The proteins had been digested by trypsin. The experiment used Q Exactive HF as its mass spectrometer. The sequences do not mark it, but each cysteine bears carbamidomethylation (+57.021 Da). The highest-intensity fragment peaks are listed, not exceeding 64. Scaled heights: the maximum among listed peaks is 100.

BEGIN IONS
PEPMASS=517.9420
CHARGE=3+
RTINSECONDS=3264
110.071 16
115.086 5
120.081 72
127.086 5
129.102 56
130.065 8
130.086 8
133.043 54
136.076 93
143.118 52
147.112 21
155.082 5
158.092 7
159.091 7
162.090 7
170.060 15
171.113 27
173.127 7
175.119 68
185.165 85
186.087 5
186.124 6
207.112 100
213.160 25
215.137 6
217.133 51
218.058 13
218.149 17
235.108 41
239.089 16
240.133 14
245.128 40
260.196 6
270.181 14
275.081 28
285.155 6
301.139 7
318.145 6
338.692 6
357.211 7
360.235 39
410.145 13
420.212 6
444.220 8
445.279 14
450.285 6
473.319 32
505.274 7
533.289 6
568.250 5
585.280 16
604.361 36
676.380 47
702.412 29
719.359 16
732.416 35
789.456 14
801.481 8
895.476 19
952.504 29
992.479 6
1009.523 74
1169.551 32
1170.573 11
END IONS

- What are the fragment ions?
  175.119 -> y1 +R, 360.235 -> y3 +GK, 473.319 -> y4 +L, 604.361 -> y5 +M, 732.416 -> y6 +Q, 895.476 -> y7 +Y, 952.504 -> y8 +G, 1009.523 -> y9 +G, 1169.551 -> y10 +C, 585.280 -> y10 2+, 213.160 -> b2 +VL, 270.181 -> b3 +G, 158.092 -> y1-NH3, 185.165 -> a2, 143.118 -> internal-LG-CO, 171.113 -> internal-LG, 186.124 -> internal-GK, 218.058 -> internal-CG, 275.081 -> internal-CGG, 133.043 -> imm C(cam), 136.076 -> imm Y

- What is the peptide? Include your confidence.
  VLGLCGGYQMLGKR (99%)

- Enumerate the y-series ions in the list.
  y1, y3, y4, y5, y6, y7, y8, y9 and y10.

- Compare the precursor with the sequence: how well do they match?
  Theoretical m/z = 517.9427, thus error = -1.3 ppm.

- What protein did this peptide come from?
  Cobyric acid synthase (cobQ, A0A1I7MVW1, Hyphomicrobium facile), residues 334 to 347.